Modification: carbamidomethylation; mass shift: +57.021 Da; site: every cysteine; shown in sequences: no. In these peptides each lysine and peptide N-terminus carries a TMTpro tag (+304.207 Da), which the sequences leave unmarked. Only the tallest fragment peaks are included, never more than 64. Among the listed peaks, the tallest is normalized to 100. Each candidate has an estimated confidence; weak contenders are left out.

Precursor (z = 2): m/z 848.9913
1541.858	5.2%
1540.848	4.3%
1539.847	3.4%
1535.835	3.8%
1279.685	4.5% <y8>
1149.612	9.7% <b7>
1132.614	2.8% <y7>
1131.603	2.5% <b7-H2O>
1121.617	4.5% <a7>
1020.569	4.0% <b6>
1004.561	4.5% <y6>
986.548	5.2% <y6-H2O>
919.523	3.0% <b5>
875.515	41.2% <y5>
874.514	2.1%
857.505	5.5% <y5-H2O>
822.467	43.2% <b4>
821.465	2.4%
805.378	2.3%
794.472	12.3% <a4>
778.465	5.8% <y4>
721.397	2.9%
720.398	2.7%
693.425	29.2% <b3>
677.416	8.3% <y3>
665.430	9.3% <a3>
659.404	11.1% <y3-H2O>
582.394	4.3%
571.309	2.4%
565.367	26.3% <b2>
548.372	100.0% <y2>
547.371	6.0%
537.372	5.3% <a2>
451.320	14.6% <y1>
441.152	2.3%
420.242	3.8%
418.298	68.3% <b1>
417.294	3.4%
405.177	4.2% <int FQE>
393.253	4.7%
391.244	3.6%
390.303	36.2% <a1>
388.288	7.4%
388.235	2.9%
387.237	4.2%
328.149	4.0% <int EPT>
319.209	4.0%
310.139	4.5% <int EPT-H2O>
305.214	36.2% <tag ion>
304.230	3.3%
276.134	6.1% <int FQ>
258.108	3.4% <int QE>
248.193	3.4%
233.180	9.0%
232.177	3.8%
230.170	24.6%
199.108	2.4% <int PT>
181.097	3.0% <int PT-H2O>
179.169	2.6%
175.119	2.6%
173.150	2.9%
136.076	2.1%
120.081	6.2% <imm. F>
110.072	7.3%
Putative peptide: IFQEPTEPK
Confidence: 99%
Share of listed intensity explained: 79% | Cleavages seen: 8 of 8 | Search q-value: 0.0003 | Source protein: Ribonucleoside-diphosphate reductase subunit M2 (RRM2, P31350) | Position in protein: 51-59 | Precursor neutral mass: 1695.968 Da

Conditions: The origin of the sample is Homo sapiens. Digestion was done with trypsin. Fragmentation by HCD; spectra measured on Q Exactive.